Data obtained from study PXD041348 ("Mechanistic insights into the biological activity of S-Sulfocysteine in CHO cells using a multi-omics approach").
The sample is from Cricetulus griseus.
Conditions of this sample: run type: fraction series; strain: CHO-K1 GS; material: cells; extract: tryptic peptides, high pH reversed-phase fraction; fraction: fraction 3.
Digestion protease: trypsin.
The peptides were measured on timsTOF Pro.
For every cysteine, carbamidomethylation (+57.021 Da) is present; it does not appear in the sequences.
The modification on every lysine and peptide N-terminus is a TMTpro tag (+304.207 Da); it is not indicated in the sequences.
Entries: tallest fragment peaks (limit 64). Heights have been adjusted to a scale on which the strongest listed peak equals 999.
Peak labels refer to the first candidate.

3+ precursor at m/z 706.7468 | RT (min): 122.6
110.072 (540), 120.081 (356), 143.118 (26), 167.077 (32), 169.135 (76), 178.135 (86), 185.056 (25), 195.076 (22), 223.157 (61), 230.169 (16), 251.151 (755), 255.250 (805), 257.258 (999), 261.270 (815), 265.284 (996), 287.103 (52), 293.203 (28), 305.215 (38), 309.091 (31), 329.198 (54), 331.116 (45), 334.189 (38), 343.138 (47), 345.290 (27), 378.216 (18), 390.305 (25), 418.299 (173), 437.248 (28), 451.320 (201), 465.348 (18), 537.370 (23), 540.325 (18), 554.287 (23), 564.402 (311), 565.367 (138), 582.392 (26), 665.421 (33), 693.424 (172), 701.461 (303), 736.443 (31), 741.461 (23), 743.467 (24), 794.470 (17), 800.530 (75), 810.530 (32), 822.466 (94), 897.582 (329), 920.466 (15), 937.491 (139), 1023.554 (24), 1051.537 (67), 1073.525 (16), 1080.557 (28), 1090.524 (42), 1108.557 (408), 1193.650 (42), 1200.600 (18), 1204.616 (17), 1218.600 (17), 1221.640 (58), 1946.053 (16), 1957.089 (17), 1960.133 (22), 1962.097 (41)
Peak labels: Imm-H = 110.07 | b7 = 1108.56 | Imm-F = 120.08 | y5 = 897.58 | y2 = 564.40 | y3 = 701.46 | y1 = 451.32 | b1 = 418.30 | b3 = 693.42 | b5 = 937.49 | b2 = 565.37 | b4 = 822.47 | y4 = 800.53 | b6 = 1051.54 | b8 = 1221.64 | a8 = 1193.65 | PVH internal = 334.19 | intact tag = 305.22 | a7 = 1080.56 | a1 = 390.31 | a2 = 537.37 | b8-NH3 = 1204.62 | a4 = 794.47 | b5-NH3 = 920.47
Match: LFQEDNGIPVHLK - secure
Calculated mass: 2117.2130 Da
Precursor mass error: +2.6 ppm
Intensity explained: 40%
Backbone bonds with an ion: 12 of 12
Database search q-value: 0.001
Neutral mass: 2117.219 Da
Order not shown by the fragments: none